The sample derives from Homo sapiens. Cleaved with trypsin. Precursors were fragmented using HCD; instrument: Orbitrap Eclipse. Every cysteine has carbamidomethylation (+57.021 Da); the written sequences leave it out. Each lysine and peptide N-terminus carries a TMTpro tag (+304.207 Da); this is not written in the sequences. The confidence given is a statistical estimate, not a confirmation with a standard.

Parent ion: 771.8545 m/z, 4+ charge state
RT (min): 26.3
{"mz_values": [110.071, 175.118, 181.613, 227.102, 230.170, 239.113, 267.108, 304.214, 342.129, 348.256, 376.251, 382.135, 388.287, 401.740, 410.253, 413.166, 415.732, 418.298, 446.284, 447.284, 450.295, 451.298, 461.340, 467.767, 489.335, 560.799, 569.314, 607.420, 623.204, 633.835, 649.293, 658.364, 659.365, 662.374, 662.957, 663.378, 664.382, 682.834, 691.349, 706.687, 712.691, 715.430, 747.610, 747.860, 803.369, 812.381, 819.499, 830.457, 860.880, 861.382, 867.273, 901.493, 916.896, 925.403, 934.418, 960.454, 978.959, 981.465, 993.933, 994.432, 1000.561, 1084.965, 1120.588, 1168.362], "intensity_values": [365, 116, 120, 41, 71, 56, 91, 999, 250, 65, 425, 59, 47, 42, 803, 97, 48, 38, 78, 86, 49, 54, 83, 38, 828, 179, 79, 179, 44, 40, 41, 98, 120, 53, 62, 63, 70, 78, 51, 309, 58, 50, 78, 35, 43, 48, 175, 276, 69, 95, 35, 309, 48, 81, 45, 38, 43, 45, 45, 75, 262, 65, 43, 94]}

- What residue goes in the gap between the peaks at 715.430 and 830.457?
  With a residue mass of 115.027, aspartate (D) matches the gap of 115.027.

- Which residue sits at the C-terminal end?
  R, arginine.

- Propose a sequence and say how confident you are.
  AIPEDAVHEDS(ph)GDEDGEDPDKR
ID confidence: 99%

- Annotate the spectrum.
  304.214 (y2++), 489.335 (b2+), 410.253 (y4++), 376.251 (b1+), 110.071 (immonium H), 901.493 (b6+), 830.457 (b5+), 1000.561 (b7+), 342.129 (internal PED), 560.799 (y7++), 607.420 (y2+), 819.499 (y4+), 175.118 (y1+), 413.166 (internal PEDA), 267.108 (internal HE), 461.340 (a2+), 569.314 (b8++), 682.834 (y9++), 994.432 (y15-H3PO4++ iso1), 348.256 (a1+), 382.135 (internal HED), 239.113 (internal HE-CO), 691.349 (b10++), 715.430 (b4+), 993.933 (y15-H3PO4++), 1120.588 (y7+), 401.740 (y4-NH3++), 649.293 (internal PEDAVH), 227.102 (internal PE), 633.835 (b9++), 467.767 (y5++)

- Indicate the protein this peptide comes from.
  Histone deacetylase 2 (HDAC2, Q92769), residues 384 to 405.

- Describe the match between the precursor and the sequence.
  Referenced to the computed m/z of 771.8536, the error is +1.1 ppm.